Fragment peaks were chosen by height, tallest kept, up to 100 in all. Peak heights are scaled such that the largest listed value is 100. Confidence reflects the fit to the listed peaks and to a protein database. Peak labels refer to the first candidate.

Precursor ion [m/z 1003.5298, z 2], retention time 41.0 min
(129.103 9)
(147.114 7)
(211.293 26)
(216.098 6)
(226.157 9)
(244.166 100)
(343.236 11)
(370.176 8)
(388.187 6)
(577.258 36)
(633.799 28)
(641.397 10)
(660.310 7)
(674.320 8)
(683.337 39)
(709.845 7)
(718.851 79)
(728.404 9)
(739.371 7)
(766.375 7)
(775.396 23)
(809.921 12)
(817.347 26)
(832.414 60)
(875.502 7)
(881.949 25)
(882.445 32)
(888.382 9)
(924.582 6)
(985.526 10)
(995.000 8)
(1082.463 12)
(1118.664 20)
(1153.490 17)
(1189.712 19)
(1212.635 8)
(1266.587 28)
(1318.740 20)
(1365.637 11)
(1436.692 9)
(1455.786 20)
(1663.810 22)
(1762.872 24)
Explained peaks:
- 147.11: y1
- 244.17: y2
- 343.24: y3
- 641.40: y6
- 924.58: y9
- 1118.66: y11
- 1189.71: y12
- 1318.74: y13
- 1455.79: y14
- 728.40: y14++
- 216.10: b2
- 388.19: b4
- 817.35: b7
- 888.38: b8
- 1082.46: b10
- 1153.49: b11
- 577.26: b11++
- 1266.59: b12
- 633.80: b12++
- 1365.64: b13
- 683.34: b13++
- 1436.69: b14
- 718.85: b14++
- 775.40: b15++
- 1663.81: b16
- 832.41: b16++
- 1762.87: b17
- 881.95: b17++
- 129.10: y1-H2O
- 226.16: y2-H2O
- 370.18: b4-H2O
- 674.32: b13-H2O++
- 709.85: b14-H2O++
- 766.38: b15-H2O++
- 995.00: parent-NH3++
- 882.45: b17++ isotope
Call: TNTAYHEAGHAIVALNVPK
Estimated confidence: 0.99
Also possible: none in contention
PTMs: none | Molecular formula: C89H140N26O27 | Monoisotopic mass: 2005.0381 Da | Precursor error: +3.4 ppm | Bond coverage: 15 of 18 | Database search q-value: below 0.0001 | From protein: ATP-dependent zinc metalloprotease FtsH (ftsH, Q57BI9) | Location: 413-431 | Species: Brucella abortus

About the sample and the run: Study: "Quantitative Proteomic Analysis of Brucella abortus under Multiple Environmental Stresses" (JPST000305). The material is from Brucella abortus. Experimental condition: strain: 104-M; material: cells. Cleaved with trypsin. The mass spectrometer was Q Exactive.